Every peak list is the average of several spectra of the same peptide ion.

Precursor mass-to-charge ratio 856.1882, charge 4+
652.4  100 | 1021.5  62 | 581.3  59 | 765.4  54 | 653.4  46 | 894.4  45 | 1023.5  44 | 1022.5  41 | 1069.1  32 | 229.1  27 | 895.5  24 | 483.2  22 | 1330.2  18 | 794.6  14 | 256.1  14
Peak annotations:
| m/z | ion |
|---|---|
| 652.4 | y6 |
| 1021.5 | b10-NH3 |
| 581.3 | y5 |
| 765.4 | y7 |
| 653.4 | y6 isotope |
| 894.4 | y8 |
| 1023.5 | y9 |
| 1022.5 | b10-NH3 isotope |
| 1069.1 | y28+++ |
| 895.5 | y8 isotope |
| 256.1 | y2-H2O |
Top hit: DTVEIAALKPC[+57.0215]HLTIVEEDYTEELAVAHVR
Est. probability: 0.60
Close rivals: anything else 0.40

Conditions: The sample is from Zea mays. The spectra were recorded with HCD fragmentation. Fragment m/z values are accurate only to about 0.5.